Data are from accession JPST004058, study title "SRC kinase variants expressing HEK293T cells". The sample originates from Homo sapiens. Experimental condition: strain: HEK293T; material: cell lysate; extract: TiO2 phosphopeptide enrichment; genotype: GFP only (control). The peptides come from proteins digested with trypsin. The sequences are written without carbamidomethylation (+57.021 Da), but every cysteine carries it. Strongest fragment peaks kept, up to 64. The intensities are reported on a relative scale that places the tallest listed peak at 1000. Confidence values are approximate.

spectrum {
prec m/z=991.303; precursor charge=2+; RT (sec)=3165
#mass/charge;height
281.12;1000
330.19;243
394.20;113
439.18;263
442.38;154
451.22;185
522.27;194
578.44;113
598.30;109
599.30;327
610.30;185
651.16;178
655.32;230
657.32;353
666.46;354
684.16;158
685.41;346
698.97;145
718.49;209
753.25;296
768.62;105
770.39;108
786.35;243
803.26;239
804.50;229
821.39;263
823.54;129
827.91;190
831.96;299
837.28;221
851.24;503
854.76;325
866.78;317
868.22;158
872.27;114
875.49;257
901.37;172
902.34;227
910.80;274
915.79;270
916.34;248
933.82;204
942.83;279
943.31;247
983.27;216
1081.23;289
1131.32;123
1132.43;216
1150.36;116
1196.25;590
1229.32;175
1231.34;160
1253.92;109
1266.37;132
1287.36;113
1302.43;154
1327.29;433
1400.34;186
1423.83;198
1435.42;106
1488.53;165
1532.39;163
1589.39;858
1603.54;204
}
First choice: EES(+79.97)EES(+79.97)DDDMGFGLFD
How sure: 0.99
Alternatives: -
Molecular formula: C75H106N16O41P2S
Matched intensity: 26%
Cleavages seen: 8 of 15
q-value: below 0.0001
Precursor neutral mass: 1980.591 Da
Assigned peaks: {"281.12": "y2", "394.20": "y3", "451.22": "y4", "598.30": "y5", "655.32": "y6", "786.35": "y7", "901.37": "y8", "684.16": "b5", "1081.23": "b8", "1196.25": "b9", "1327.29": "b10", "868.22": "b7-98", "1229.32": "b10-98", "1603.54": "b14-98"}